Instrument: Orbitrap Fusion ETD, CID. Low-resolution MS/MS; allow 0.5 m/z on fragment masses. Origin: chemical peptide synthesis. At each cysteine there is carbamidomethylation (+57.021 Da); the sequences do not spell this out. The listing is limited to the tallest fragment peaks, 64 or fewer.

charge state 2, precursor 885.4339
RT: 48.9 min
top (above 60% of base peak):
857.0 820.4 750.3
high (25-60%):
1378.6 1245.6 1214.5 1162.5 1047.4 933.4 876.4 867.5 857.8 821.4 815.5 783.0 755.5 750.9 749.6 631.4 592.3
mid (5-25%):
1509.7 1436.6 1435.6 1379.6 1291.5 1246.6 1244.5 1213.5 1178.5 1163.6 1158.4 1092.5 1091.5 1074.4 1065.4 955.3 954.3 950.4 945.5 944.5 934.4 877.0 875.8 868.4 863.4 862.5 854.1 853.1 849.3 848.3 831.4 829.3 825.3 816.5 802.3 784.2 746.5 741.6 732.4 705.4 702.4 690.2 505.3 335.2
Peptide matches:
1) FLMSEDNIDLSGLSTK (prob. 0.99)
Modifications: none | Molecular formula: C76H124N18O28S | Calculated mass: 1768.8553 Da | Precursor error: -1.2 ppm | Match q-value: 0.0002 | Neutral mass: 1768.853 Da
Peak labels: y3 = 335.2; y5 = 505.3; y6 = 592.3; y7 = 705.4; y14-H2O++ = 746.5; y14++ = 755.5; y8 = 820.4; y8 isotope = 821.4; parent-H2O++ = 876.4; y9 = 933.4; y9 isotope = 934.4; b8 = 950.4; y10 = 1047.4; b9 = 1065.4; y11 = 1162.5; y11 isotope = 1163.6; b10 = 1178.5; y12 = 1291.5; y13 = 1378.6; y13 isotope = 1379.6; b13 = 1435.6; b13 isotope = 1436.6; y14 = 1509.7